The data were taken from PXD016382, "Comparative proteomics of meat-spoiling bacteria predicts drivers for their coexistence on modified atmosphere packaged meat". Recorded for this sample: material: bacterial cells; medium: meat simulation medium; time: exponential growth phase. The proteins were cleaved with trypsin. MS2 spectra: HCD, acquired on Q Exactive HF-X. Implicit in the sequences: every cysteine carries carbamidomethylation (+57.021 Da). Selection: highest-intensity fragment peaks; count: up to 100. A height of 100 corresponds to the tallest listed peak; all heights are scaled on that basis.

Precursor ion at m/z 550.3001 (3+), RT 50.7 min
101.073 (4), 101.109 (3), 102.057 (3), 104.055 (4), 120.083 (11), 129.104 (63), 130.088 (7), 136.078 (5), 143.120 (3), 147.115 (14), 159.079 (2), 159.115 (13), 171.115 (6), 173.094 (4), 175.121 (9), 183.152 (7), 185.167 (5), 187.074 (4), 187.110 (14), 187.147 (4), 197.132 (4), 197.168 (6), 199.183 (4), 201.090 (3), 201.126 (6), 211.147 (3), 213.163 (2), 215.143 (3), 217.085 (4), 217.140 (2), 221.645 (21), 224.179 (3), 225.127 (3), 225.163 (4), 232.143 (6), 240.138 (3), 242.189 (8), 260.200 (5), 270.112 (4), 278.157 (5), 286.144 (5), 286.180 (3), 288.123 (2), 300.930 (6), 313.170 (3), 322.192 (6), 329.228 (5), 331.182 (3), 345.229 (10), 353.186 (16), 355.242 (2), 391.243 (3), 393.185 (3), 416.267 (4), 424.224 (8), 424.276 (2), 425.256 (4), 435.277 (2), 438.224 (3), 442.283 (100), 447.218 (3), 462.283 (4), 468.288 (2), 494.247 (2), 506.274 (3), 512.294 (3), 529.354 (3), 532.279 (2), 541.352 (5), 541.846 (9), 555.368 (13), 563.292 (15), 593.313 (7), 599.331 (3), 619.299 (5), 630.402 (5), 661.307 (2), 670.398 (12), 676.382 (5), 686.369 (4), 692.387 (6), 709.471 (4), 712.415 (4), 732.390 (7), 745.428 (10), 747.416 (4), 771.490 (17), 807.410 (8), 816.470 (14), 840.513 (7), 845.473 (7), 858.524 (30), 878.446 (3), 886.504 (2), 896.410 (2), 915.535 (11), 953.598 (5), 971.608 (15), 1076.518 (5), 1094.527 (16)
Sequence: KW(+15.99)YVVDATDIPLGR [0.75] / other [0.25]
Peak assignments: 101.109 -> a1 | 136.078 -> Imm-Y | 175.121 -> y1 | 221.645 -> y4²⁺ | 232.143 -> y2 | 270.112 -> int DAT-H2O | 286.144 -> int VDA | 288.123 -> int DAT | 313.170 -> b2-H2O | 331.182 -> b2 | 345.229 -> y3 | 425.256 -> y4-NH3 | 442.283 -> y4 | 494.247 -> b3 | 555.368 -> y5 | 593.313 -> b4 | 670.398 -> y6 | 692.387 -> b5 | 807.410 -> b6 | 878.446 -> b7 | 1076.518 -> b9-H2O | 1094.527 -> b9